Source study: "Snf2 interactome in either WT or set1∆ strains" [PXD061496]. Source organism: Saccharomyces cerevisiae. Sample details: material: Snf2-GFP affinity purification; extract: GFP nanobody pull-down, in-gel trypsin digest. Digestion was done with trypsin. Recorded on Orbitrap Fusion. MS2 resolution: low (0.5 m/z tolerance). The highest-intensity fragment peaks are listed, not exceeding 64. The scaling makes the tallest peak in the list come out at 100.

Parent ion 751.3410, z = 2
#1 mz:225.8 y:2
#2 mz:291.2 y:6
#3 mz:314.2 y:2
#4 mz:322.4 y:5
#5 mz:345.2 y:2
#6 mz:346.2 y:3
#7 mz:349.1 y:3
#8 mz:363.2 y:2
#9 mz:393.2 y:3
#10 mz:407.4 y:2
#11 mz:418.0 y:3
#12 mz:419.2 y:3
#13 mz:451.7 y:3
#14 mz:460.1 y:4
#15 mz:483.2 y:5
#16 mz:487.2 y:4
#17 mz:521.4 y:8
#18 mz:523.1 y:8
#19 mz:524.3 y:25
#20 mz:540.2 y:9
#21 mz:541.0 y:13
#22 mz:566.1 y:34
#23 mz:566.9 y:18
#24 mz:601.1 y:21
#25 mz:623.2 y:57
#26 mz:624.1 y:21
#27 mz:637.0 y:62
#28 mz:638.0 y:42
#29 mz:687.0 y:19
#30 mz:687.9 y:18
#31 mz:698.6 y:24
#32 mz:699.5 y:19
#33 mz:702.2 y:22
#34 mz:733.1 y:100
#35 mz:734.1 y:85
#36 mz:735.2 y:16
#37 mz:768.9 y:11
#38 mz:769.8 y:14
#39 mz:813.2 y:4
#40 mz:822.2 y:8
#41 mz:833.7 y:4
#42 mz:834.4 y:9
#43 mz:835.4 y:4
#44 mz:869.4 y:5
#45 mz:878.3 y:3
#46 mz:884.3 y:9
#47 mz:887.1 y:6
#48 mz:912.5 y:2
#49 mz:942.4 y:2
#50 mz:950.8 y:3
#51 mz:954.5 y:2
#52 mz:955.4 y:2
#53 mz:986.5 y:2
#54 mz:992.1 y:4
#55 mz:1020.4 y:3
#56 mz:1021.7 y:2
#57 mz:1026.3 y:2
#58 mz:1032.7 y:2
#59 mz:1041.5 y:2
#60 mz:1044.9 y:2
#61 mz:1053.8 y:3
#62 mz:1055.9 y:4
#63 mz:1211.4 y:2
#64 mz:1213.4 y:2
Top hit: VSAFYFYGYGGDR (strong)
Elemental formula: C72H92N16O20 | Calculated monoisotopic mass: 1500.6674 Da | Bonds covered: 3 of 12 | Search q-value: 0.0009 | Protein match: Protein ERP6 (ERP6, P53198) | Protein's organism: Saccharomyces cerevisiae | Order not fixed by the main ion series: S2-A3, F4-Y7, G8-R13
Matched peaks:
- y10(2+), 623.2
- y12(2+), 702.2
- b7, 878.3
- a5 or y9-H2O(2+), 540.2